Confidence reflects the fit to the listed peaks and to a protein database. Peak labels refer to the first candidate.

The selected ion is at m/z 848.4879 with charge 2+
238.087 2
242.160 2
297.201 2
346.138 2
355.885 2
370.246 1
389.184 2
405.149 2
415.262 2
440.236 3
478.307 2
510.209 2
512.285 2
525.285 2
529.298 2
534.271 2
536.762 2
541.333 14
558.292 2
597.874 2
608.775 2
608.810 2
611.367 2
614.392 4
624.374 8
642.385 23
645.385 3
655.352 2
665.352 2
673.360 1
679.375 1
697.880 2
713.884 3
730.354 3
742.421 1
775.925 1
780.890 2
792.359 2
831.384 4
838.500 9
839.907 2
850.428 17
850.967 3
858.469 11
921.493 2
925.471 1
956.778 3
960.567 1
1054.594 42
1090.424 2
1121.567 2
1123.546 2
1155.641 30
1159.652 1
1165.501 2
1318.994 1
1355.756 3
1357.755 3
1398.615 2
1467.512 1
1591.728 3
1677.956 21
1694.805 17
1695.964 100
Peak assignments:
* 858.47 = y(8)+
* 1054.59 = y(10)+
* 1155.64 = y(11)+
* 1355.76 = y(12)+
* 541.33 = b(4)+
* 642.39 = b(5)+
* 838.50 = b(7)+
* 624.37 = b(5)-H2O+
* 614.39 = a(5)+
* 1695.96 = prec+
* 529.30 = int NLK[Lactyl]T
Top hit: LNLK[Lactyl]TPVPSDIAISR
Estimated confidence: low
Precursor neutral mass: 1694.961 Da

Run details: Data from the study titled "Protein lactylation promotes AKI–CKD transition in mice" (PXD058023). Species: Mus musculus. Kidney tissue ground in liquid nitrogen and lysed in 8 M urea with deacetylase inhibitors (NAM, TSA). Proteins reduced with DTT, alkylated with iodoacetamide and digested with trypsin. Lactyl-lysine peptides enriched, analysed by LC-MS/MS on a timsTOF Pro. The sample: material: kidney. Cleavage enzyme: trypsin. For these measurements the instrument was timsTOF Pro. These are deconvoluted peaks, so an ion of higher charge, the precursor included, can appear at its 1+ m/z.